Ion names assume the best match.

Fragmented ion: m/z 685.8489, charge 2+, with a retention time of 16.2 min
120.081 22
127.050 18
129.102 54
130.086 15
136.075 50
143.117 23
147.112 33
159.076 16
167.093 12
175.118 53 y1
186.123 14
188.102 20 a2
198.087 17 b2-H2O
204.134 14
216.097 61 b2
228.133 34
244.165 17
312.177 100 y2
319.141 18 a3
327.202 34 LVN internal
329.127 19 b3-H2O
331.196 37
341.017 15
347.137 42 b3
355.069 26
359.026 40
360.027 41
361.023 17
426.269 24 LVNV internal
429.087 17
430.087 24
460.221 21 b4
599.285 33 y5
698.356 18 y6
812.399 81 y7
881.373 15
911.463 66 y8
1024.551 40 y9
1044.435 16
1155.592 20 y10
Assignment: NTMLVNVTADHR
Chance of being right: 99%
Modifications: none | Molecular formula: C56H95N19O19S | Calculated monoisotopic mass: 1369.6772 Da | Precursor error: +4.4 ppm | Matched intensity: 54% | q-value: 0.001 | Order not fixed by the main ion series: N1-T2, T8-D10

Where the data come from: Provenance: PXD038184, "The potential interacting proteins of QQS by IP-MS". Organism of origin: Arabidopsis thaliana. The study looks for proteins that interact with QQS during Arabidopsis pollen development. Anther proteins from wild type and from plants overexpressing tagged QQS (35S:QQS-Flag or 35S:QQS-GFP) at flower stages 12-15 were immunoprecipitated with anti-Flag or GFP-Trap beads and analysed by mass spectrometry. Recorded for this sample: material: anthers; time: flower stage 12-15; extract: immunoprecipitate. The enzyme used for digestion was trypsin. Which instrument and fragmentation? LTQ and HCD.